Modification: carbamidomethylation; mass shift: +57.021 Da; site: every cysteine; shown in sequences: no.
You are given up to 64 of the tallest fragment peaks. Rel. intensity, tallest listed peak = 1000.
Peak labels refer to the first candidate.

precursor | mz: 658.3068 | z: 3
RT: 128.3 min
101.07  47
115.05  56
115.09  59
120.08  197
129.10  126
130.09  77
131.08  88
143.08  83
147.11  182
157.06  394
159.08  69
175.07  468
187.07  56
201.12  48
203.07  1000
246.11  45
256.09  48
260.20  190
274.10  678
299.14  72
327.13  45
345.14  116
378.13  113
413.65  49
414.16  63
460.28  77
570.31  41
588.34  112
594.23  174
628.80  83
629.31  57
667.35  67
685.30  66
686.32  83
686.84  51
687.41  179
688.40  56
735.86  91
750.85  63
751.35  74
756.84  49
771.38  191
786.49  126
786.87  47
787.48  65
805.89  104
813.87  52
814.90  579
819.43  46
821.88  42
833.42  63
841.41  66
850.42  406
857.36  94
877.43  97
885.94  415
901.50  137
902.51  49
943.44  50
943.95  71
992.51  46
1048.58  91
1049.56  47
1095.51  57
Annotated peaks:
  101.07 imm Q
  115.09 internal AA-28
  120.08 imm F
  129.10 y1-18
  130.09 y1-17
  131.08 internal AS-28
  143.08 internal AA
  147.11 y1
  159.08 internal AS
  175.07 a2
  187.07 internal DA
  203.07 b2
  246.11 a3
  256.09 b3-18
  260.20 y2
  274.10 b3
  327.13 b4-18
  345.14 b4
  414.16 b5-18
  460.28 y4
  588.34 y5
  686.32 y12^2
  687.41 y6
  735.86 y13^2
  771.38 y14^2
  805.89 y15-18^2
  814.90 y15^2
  841.41 y16-18^2
  850.42 y16^2
  877.43 y17-17^2
  885.94 y17^2
  901.50 y8
  943.44 y18^2
  943.95 y18^2 13C
  1048.58 y9
Candidate sequences:
- SDAASAVDAVFDVVQAELK with a calcium ion in place of two protons (+37.947 Da); the site is not settled: 90%
Precursor neutral mass: 1971.899 Da

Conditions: Proteolysis was carried out with trypsin. Spectra from Orbitrap Exploris 480, fragmentation method HCD.